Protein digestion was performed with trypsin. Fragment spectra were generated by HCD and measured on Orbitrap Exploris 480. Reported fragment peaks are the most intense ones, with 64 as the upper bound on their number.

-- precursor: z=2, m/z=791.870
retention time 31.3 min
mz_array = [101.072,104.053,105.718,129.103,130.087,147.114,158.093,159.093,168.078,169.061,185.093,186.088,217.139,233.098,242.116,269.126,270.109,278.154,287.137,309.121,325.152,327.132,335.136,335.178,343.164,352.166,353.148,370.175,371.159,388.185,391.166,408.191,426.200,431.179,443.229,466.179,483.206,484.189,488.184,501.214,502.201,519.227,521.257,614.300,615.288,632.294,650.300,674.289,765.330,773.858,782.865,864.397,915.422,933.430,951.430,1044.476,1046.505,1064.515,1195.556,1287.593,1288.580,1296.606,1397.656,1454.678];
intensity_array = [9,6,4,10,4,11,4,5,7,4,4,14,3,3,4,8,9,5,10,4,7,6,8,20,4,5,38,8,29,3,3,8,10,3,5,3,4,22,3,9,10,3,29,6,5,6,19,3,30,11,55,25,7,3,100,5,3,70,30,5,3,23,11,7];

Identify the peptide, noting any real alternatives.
{"QGTTMLSVDEWGMK": "99%"}

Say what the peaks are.
a1 101.07, imm M 104.05, y1-H2O 129.10, y1-NH3 130.09, y1 147.11, a2 158.09, imm W 159.09, b2-H2O 168.08, b2-NH3 169.06, b2 186.09, int(TM) 233.10, b3-H2O 269.13, b3-NH3 270.11, y2 278.15, b3 287.14, y3 335.18, b4-H2O 370.18, b4-NH3 371.16, b4 388.19, int(GTTM) 391.17, int(SVDE) 431.18, int(DEWG) 488.18, b5-H2O 501.21, b5-NH3 502.20, b5 519.23, y4 521.26, b6-H2O 614.30, b6-NH3 615.29, y5-H2O 632.29, y5 650.30, y6 765.33, precursor-H2O^2 782.87, y7 864.40, b9-H2O 915.42, y8 951.43, b10-H2O 1044.48, y9-H2O 1046.51, y9 1064.52, y10 1195.56, y11 1296.61, y12 1397.66, y13 1454.68